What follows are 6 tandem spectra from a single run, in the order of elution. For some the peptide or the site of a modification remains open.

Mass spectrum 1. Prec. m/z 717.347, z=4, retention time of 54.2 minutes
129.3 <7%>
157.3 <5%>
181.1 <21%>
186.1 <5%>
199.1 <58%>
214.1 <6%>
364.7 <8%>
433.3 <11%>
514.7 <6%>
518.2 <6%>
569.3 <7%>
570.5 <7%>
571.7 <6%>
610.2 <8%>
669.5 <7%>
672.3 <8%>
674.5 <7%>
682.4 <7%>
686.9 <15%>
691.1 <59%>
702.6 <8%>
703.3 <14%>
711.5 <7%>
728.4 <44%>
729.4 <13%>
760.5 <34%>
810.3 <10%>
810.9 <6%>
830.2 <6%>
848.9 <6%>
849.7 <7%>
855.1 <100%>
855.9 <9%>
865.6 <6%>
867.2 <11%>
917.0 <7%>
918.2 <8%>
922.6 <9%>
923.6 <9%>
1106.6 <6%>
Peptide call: (carb)-DM(ox)GWDDEKVNVNGGAIAIGHPIGASGAR (confidence 75%); else DM(ox)GWDDEK(carb)VNVNGGAIAIGHPIGASGAR (confidence 10%); else something else (confidence 15%)
These differ only in where the modification sits.
Ions assigned (first sequence): {"y8²⁺": 364.7, "y9²⁺": 433.3, "y6": 518.2, "y13²⁺": 610.2, "y15²⁺": 674.5, "y16²⁺": 703.3, "y8-NH3": 711.5, "y8": 728.4, "y8 isotope": 729.4, "y9": 865.6, "y10": 922.6, "y12": 1106.6}

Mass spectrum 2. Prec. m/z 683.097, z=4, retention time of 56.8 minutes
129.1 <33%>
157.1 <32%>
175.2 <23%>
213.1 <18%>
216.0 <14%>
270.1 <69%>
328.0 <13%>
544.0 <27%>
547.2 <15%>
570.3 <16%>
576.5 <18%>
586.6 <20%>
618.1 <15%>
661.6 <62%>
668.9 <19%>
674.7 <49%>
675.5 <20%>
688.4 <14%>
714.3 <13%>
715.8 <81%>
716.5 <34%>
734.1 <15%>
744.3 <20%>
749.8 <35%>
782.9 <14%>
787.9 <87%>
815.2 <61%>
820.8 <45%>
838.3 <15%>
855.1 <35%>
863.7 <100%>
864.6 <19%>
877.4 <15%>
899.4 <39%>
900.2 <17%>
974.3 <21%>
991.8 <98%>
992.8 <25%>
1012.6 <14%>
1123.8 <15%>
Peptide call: (carb)-IIVDTYGGAAPHGGGAFSGKDPTKVDR (confidence 35%); else something else (confidence 65%)
Ions assigned: {"a1": 129.1, "b1": 157.1, "y1": 175.2, "b2": 270.1, "y16³⁺": 544.0, "y21³⁺": 661.6, "y22³⁺ or y6": 715.8, "y23³⁺": 749.8, "y24³⁺": 787.9, "y16²⁺": 815.2, "y25³⁺": 820.8, "y17²⁺": 863.7, "b19-H2O²⁺": 877.4, "y18²⁺": 899.4, "y21²⁺": 991.8, "y23²⁺": 1123.8}

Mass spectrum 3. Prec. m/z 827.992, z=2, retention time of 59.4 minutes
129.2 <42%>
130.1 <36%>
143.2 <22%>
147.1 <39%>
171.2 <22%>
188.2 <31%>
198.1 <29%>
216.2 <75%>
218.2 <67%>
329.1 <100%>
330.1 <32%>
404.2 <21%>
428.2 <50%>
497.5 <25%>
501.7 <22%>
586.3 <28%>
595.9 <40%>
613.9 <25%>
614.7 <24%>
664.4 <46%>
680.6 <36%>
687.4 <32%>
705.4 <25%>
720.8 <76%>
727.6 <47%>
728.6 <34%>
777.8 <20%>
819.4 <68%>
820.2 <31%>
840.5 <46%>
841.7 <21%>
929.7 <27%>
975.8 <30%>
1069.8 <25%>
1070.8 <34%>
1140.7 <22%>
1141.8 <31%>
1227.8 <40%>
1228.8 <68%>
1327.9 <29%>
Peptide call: (cam)-SALVSATKLPEAVIAK (confidence 75%); else something else (confidence 25%)
Ions assigned: {"y1": 147.1, "a2": 188.2, "b2-H2O": 198.1, "b2": 216.2, "y2": 218.2, "b3": 329.1, "b4": 428.2, "b6": 586.3, "b7": 687.4, "y14²⁺": 720.8, "y7": 727.6, "y8": 840.5, "y8 isotope": 841.7, "y10": 1069.8, "y11": 1140.7, "y12": 1227.8}

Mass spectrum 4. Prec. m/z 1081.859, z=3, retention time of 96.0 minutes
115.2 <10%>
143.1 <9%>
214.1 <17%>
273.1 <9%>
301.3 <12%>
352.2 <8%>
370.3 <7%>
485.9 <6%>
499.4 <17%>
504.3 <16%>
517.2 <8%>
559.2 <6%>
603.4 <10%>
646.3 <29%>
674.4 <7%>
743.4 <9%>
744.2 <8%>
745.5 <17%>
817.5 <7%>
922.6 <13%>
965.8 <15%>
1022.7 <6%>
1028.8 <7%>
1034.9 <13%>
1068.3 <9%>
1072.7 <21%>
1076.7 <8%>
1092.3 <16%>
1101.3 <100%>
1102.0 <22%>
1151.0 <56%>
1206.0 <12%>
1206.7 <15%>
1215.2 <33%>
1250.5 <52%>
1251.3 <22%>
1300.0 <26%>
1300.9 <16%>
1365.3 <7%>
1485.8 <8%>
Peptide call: (carb)-VASSEEVAQVGTISANGDKEIGEMIAHAMQK (confidence 40%); else something else (confidence 60%)
Ions assigned: {"a1": 115.2, "b1": 143.1, "b2": 214.1, "a3": 273.1, "b3": 301.3, "b4-H2O": 370.3, "b5-H2O": 499.4, "b5": 517.2, "b6": 646.3, "y13²⁺": 743.4, "b7": 745.5, "y18²⁺": 965.8, "y30³⁺": 1034.9, "y20²⁺": 1072.7, "y21-H2O²⁺": 1092.3, "y21²⁺": 1101.3, "y22²⁺": 1151.0, "y23-H2O²⁺ or y23-NH3²⁺": 1206.0, "y24²⁺": 1250.5, "y25²⁺": 1300.0, "y13": 1485.8}

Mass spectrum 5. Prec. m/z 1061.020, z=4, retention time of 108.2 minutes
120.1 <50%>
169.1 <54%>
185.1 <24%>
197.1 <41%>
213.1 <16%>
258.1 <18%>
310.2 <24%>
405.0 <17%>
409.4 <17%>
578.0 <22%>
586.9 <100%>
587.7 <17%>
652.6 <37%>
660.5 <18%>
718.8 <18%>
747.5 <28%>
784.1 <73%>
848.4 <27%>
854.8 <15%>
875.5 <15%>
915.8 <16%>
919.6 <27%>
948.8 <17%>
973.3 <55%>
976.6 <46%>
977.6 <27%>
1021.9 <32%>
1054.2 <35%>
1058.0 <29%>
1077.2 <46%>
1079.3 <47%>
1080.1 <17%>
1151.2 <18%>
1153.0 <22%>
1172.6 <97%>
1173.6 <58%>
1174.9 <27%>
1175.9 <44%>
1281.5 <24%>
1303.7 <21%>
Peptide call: VLPVPMMNIVN(deam)GGAHADNPIDFQEFMVMPVGATSLSDAVR (confidence 50%); else VLPVPMMNIVNGGAHADN(deam)PIDFQEFMVMPVGATSLSDAVR (confidence 10%); else something else (confidence 40%)
These differ only in where the modification sits.
Ions assigned (first sequence): {"Imm-F": 120.1, "a2": 185.1, "b2": 213.1, "b3": 310.2, "b4": 409.4, "y12²⁺": 586.9, "y13²⁺": 652.6, "y6": 660.5, "y7": 747.5, "y8": 848.4, "y9": 919.6, "y10": 976.6, "b20²⁺": 1021.9, "b21²⁺": 1079.3, "b22²⁺ or y33-H2O³⁺": 1153.0, "y12": 1172.6, "y12 isotope": 1173.6, "b24²⁺": 1281.5, "y13": 1303.7}

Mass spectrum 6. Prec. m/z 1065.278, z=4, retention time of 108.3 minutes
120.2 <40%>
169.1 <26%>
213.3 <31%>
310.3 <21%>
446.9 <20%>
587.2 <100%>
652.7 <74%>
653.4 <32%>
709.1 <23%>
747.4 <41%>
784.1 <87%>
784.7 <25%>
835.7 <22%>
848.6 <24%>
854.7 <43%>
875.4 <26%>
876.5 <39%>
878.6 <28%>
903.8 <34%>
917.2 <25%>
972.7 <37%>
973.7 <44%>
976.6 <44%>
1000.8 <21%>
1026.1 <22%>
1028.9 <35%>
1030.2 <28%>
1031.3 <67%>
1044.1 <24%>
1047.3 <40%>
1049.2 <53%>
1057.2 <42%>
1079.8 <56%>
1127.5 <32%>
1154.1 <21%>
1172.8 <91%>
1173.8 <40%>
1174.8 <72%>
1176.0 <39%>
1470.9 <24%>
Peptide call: VLPVPM(ox)MNIVNGGAHADNPIDFQEFMVMPVGATSLSDAVR with an M+2 precursor (confidence 55%); else VLPVPMM(ox)NIVNGGAHADNPIDFQEFMVMPVGATSLSDAVR with an M+2 precursor (confidence 15%); else VLPVPMMNIVNGGAHADNPIDFQEFM(ox)VMPVGATSLSDAVR with an M+2 precursor (confidence 5%); else something else (confidence 25%)
These differ only in where the modification sits.
Ions assigned (first sequence): {"Imm-F": 120.2, "b2": 213.3, "b3": 310.3, "y12²⁺": 587.2, "y13²⁺": 652.7, "b6": 653.4, "y7": 747.4, "b7": 784.7, "y8": 848.6, "b19²⁺": 972.7, "y27³⁺": 973.7, "y10": 976.6, "b20²⁺": 1028.9, "y12": 1172.8, "y12 isotope": 1173.8}

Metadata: The analysed material came from Methylorubrum extorquens PA1. The sample: strain: PA1; material: bacterial cells. Enzymatic digestion was performed using trypsin. Acquired on Orbitrap Fusion with HCD. Expect fragment mass errors of up to 0.5 m/z.